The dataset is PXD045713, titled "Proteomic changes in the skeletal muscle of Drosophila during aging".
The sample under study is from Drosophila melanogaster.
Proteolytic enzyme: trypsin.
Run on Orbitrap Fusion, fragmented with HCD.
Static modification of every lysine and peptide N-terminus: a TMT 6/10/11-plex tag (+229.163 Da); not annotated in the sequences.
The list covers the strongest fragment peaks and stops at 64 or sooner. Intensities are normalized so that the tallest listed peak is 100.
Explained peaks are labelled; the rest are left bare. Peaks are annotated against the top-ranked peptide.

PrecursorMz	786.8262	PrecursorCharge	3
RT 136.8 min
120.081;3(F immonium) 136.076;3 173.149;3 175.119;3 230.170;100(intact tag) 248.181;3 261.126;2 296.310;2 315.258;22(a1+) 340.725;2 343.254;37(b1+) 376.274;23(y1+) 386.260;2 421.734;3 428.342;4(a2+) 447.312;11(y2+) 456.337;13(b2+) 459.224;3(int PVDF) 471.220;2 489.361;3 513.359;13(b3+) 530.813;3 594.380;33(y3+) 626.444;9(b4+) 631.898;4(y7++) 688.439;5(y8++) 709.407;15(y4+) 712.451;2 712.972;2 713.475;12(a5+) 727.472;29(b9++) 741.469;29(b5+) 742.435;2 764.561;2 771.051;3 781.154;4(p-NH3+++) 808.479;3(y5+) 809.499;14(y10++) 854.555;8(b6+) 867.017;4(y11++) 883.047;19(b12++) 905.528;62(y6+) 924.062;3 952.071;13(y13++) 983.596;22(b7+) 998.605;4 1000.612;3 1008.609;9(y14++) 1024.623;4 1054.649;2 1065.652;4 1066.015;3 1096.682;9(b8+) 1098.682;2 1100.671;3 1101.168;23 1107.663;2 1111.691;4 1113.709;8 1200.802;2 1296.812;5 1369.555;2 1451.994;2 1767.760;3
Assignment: LIGLDLELKPVDFAK
Assignment confidence: 0.99
Calculated mass: 2357.4543 Da
Precursor error: +1.1 ppm
Cleavages seen: 14 of 14
Protein match: Glutathione S transferase E13, isoform A (GstE13, Q7JVI6)
Residues: 24-38
Species: Drosophila melanogaster
Precursor neutral mass: 2357.457 Da
Order not fixed by the main ion series: none